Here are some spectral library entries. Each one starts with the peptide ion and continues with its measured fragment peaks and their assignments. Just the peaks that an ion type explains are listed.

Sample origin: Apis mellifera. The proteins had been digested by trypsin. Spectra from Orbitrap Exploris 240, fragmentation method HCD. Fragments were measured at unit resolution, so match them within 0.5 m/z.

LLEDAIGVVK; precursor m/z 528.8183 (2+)
[129.19,28] y1-H2O
[147.11,25] y1
[199.24,100] a2
[227.20,53] b2
[246.26,22] y2
[402.28,27] y4
[586.38,14] y6
[701.45,13] y7
[830.55,30] y8
[831.49,15] y8 13C
Confidence in the match: very strong

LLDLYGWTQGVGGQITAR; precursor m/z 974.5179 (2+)
[159.15,53] imm. W
[175.16,37] y1
[199.23,46] a2
[227.22,39] b2
[229.19,23] y2-NH3
[342.24,100] b3
[347.20,25] y3
[460.32,21] y4
[702.45,45] y7
[858.58,37] y9
[1087.69,42] y11
[1330.84,45] y13
Confidence in the match: very strong

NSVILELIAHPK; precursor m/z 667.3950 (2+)
[129.14,31] y1-H2O
[130.14,32] y1-NH3
[147.20,37] y1
[185.19,34] b2-NH3
[202.13,57] b2
[227.22,41] y2-NH3
[244.20,46] y2
[283.19,44] b3-H2O
[301.19,100] b3
[381.26,30] y3
[807.54,25] y7
[920.59,45] y8
[1033.71,26] y9
Confidence in the match: very strong

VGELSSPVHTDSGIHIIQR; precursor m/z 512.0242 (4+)
[157.21,85] b2
[175.27,48] y1
[258.23,26] a3
[286.29,60] b3
[303.27,27] y2
[333.78,43] y5^2
[381.34,27] b4-H2O
[416.30,71] y3
[462.33,29] y8^2
[529.41,100] y4
[530.37,35] y4 13C
[629.88,25] y11-H2O^2
[638.85,47] y11^2
[666.44,62] y5
[667.46,26] y5 13C
[923.68,36] y8
[1038.64,32] y9
[1139.76,51] y10
[1140.71,37] y10 13C
Confidence in the match: very strong